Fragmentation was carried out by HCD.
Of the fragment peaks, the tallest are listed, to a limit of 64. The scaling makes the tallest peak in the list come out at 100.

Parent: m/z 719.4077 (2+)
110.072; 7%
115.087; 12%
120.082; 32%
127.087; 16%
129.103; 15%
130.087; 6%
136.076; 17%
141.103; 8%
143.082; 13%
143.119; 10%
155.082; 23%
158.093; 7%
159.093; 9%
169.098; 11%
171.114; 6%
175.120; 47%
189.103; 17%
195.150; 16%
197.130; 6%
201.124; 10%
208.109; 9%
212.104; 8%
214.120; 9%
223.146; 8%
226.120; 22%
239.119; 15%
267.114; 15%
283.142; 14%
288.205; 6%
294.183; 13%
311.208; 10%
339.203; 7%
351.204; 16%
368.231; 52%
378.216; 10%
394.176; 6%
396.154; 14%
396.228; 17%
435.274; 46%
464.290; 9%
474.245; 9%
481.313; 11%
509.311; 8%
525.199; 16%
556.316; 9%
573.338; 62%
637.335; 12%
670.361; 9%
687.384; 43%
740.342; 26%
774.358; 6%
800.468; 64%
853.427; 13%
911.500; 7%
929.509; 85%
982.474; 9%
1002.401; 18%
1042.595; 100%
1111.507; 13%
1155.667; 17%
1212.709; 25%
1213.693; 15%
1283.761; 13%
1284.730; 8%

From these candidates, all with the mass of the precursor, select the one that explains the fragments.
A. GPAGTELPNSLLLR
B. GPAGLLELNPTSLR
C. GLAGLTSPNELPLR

It's B: GPAGLLELNPTSLR. Matching b and y ions: 7 for A, 13 for B and 3 for C.

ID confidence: high
Fragment matches: 127.087 [a2], 141.103 [int. PA-CO], 143.119 [int. GL-CO], 155.082 [b2], 158.093 [y1-NH3], 169.098 [int. PA], 171.114 [int. GL], 175.120 [y1], 201.124 [int. SL], 208.109 [b3-H2O], 212.104 [int. NP], 226.120 [b3], 283.142 [b4], 288.205 [y2], 339.203 [int. PAGL], 368.231 [a5], 378.216 [b5-H2O], 396.228 [b5], 481.313 [a6], 509.311 [b6], 556.316 [y5-NH3], 573.338 [y5], 670.361 [y6-NH3], 687.384 [y6], 800.468 [y7], 911.500 [y8-H2O], 929.509 [y8], 1042.595 [y9], 1212.709 [y11]